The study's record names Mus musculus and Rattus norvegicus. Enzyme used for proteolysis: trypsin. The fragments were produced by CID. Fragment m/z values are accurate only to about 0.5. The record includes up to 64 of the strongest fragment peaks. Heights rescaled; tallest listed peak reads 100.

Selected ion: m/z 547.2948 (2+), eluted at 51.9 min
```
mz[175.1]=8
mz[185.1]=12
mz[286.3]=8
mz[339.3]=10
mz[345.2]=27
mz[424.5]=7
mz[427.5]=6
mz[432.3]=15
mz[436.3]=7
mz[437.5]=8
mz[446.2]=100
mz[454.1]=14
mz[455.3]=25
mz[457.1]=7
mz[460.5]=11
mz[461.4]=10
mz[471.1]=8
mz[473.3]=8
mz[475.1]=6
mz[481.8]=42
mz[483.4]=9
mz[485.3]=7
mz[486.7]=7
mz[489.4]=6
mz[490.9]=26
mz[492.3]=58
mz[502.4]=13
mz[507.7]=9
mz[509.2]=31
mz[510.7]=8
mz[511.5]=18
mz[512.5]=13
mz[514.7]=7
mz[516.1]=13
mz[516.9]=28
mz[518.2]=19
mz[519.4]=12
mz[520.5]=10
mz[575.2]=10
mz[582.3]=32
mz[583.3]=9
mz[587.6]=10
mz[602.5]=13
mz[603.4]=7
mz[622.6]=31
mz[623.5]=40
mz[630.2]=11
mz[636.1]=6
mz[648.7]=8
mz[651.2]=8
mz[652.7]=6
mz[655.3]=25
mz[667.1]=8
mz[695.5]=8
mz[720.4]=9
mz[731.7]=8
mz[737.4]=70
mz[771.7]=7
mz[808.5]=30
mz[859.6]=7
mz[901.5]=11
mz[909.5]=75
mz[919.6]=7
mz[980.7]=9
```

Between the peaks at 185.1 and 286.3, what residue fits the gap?
The gap equals 101.2 and corresponds to threonine (T), which has a residue mass of 101.0.

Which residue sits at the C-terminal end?
R = arginine.

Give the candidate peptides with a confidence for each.
IATANMFGIR
Est. probability: 99%
Other contenders: none

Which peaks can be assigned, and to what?
- 175.1: y1
- 345.2: y3
- 492.3: y4
- 623.5: y5
- 737.4: y6
- 808.5: y7
- 909.5: y8
- 455.3: y8^2
- 980.7: y9
- 490.9: y9^2
- 185.1: b2
- 286.3: b3
- 602.5: b6
- 919.6: b9
- 720.4: y6-NH3
- 446.2: y8-H2O^2
- 481.8: y9-H2O^2
- 339.3: b4-H2O
- 901.5: b9-H2O

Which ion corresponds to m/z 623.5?
The peak at m/z 623.5 is y5: the last 5 residues (MFGIR), charge 1+.

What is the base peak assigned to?
m/z 446.2: y8-H2O^2, the last 8 residues (TANMFGIR), charge 2+ after loss of water.